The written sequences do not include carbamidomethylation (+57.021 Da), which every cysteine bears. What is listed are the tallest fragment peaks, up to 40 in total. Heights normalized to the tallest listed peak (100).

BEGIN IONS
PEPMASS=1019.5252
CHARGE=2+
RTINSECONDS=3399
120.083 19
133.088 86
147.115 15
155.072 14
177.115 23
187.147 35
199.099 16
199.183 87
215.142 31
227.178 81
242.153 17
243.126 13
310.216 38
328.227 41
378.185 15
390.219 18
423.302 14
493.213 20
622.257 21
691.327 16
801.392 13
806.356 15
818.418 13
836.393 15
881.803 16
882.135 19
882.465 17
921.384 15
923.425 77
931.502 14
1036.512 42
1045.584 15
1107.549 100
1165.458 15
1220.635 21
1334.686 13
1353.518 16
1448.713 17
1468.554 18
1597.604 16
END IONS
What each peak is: 147.12 [y1 +K]; 378.19 [y3 +CA]; 493.21 [y4 +D]; 622.26 [y5 +E]; 836.39 [y7 +TL]; 923.43 [y8 +S]; 1036.51 [y9 +I]; 1107.55 [y10 +A]; 1220.64 [y11 +I]; 1334.69 [y12 +N]; 1448.71 [y13 +N]; 227.18 [b2 +II]; 818.42 [b7]; 931.50 [b8 +I]; 801.39 [b7-NH3]; 199.18 [a2]; 187.15 [TL-CO internal]; 215.14 [TL internal]; 120.08 [F immonium]
Likeliest peptide: IIFSENNIAISTLEDCAK (confident, 99%)
PTMs: only the fixed ones
Molecular formula: C88H144N22O31S
Calculated monoisotopic mass: 2037.0089 Da
Error: +13.2 ppm
Cleavages seen: 12 of 17
Precursor neutral mass: 2037.036 Da
Order taken from the database: F3-E5, T12-L13, C16-A17

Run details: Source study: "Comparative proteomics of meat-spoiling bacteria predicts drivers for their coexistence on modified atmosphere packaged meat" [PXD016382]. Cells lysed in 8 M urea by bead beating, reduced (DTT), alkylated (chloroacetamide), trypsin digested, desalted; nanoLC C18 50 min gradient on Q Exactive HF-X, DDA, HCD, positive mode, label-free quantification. Sample details: material: bacterial cells; medium: meat simulation medium; time: exponential growth phase. The peptides come from proteins digested with trypsin. These are HCD spectra acquired on Q Exactive HF-X.